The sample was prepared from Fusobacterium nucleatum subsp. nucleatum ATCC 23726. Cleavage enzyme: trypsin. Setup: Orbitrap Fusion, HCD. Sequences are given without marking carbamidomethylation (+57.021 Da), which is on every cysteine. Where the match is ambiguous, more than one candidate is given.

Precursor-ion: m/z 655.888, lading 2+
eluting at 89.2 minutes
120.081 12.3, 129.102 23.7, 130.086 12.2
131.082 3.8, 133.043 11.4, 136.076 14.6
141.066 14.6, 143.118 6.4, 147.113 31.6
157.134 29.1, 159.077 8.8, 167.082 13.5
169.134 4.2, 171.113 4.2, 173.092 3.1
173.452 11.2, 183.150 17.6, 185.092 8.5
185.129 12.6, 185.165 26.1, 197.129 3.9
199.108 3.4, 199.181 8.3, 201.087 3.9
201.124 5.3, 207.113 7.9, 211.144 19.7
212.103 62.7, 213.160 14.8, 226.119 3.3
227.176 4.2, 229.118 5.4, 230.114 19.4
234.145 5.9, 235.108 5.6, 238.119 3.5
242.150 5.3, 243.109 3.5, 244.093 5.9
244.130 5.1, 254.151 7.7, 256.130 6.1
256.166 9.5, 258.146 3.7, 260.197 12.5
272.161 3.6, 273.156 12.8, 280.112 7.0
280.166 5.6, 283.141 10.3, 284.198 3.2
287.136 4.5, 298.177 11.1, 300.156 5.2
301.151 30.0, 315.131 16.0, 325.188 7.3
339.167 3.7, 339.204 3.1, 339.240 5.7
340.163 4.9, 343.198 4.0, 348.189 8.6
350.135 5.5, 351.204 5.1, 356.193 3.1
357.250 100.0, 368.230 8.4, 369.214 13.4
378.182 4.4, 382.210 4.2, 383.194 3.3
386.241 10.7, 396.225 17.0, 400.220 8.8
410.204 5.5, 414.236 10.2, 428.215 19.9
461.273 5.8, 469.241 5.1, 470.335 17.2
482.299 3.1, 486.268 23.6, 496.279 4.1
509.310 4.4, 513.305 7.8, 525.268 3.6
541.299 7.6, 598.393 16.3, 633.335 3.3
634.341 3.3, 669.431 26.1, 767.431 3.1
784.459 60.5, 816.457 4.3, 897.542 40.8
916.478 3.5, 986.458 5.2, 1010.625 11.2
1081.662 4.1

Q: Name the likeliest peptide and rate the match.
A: GTAALLN(+0.98)AGALPIK [99%]

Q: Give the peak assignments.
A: y1 = 147.113; y2 = 260.197; y3 = 357.250; y4 = 470.335; y6 = 598.393; y7 = 669.431; y8 = 784.459; y9 = 897.542; y10 = 1010.625; y11 = 1081.662; b2 = 159.077; b3 = 230.114; b4 = 301.151; b5 = 414.236; y1-H2O = 129.102; y1-NH3 = 130.086; y3-H2O = 339.240; y8-NH3 = 767.431; b2-H2O = 141.066; b3-H2O = 212.103; b4-H2O = 283.141; b5-H2O = 396.225; b6-H2O = 509.310; a2 = 131.082; a4 = 273.156; a5 = 386.241; internal AL-CO = 157.134; internal TA = 173.092; internal LP-CO = 183.150; internal AL = 185.129; internal LL-CO = 199.181; internal LN(+0.98)-CO = 201.124; internal LP = 211.144; internal TAA-H2O = 226.119; internal LL = 227.176; internal LN(+0.98) = 229.118; internal GAL = 242.150; internal N(+0.98)AG = 244.093; internal TAA = 244.130; internal AAL = 256.166; internal LN(+0.98)A = 300.156; internal N(+0.98)AGA = 315.131; internal GALP = 339.204

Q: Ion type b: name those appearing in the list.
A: b2, b3, b4 and b5.

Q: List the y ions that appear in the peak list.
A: y1, y2, y3, y4, y6, y7, y8, y9, y10 and y11.